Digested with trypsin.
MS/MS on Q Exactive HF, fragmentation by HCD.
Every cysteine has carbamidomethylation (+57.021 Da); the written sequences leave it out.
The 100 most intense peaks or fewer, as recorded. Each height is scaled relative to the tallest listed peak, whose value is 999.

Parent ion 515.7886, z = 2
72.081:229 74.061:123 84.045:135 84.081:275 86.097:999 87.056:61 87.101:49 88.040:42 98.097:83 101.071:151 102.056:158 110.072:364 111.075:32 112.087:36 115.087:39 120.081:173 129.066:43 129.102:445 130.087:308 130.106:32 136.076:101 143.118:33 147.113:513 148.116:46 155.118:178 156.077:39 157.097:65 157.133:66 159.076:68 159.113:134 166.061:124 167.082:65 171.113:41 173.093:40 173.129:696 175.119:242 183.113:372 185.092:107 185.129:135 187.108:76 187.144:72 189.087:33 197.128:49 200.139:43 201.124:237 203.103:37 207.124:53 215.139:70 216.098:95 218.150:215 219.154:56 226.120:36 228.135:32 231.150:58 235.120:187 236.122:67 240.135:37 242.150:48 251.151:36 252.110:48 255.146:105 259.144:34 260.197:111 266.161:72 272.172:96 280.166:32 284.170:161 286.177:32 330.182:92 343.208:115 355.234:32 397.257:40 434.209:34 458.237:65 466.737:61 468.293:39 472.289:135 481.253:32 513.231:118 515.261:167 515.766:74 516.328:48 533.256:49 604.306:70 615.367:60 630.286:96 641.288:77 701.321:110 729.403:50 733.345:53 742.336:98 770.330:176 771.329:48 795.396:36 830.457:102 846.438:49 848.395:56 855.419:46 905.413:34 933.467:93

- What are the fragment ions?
  74.06 (Imm-T) | 84.08 (Imm-K-NH3) | 86.10 (Imm-L/I) | 87.06 (Imm-N) | 87.10 (Imm-L/I isotope) | 110.07 (Imm-H) | 111.08 (Imm-H isotope) | 120.08 (Imm-F) | 129.10 (y1-H2O) | 130.09 (y1-NH3) | 130.11 (y1-H2O isotope) | 147.11 (y1) | 148.12 (y1 isotope) | 173.13 (a2) | 183.11 (b2-H2O) | 201.12 (b2) | 266.16 (y2-H2O) | 284.17 (y2) | 397.26 (y3) | 468.29 (y4) | 615.37 (y5) | 729.40 (y6) | 830.46 (y7)

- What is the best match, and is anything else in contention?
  {"SLTNFALHK": "near certain, 99%"}